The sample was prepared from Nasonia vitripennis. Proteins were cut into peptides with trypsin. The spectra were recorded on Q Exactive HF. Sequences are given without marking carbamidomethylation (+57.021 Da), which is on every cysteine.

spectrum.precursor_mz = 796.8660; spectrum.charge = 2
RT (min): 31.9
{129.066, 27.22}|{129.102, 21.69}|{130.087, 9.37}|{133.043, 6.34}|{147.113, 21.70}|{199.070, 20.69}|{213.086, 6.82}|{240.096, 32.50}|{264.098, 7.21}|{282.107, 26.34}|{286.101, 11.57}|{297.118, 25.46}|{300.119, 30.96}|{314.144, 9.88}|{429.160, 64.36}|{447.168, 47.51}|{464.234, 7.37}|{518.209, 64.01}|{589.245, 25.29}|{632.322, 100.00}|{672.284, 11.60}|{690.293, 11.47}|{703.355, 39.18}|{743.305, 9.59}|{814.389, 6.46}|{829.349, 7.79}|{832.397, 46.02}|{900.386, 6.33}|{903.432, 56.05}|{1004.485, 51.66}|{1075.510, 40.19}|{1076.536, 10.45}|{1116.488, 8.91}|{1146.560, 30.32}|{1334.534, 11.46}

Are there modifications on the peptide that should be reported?
Yes. What should be reported: acetylation on the N-terminus.

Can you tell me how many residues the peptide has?
Number of residues: 16.

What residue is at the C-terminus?
K = lysine.

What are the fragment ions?
147.113 y1 +K, 464.234 y4 +STE, 632.322 y6 +PA, 703.355 y7 +A, 832.397 y8 +E, 903.432 y9 +A, 1004.485 y10 +T, 1075.510 y11 +A, 1146.560 y12 +A, 447.168 b4, 518.209 b5 +A, 589.245 b6 +A, 690.293 b7 +T, 129.102 y1-18, 130.087 y1-17, 814.389 y8-18, 213.086 b2-18, 300.119 b3-18, 429.160 b4-18, 672.284 b7-18

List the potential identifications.
1) (+42.01)-TSSEAATAEAPASTEK, 0.99

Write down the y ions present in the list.
y1, y4, y6, y7, y8, y9, y10, y11 and y12.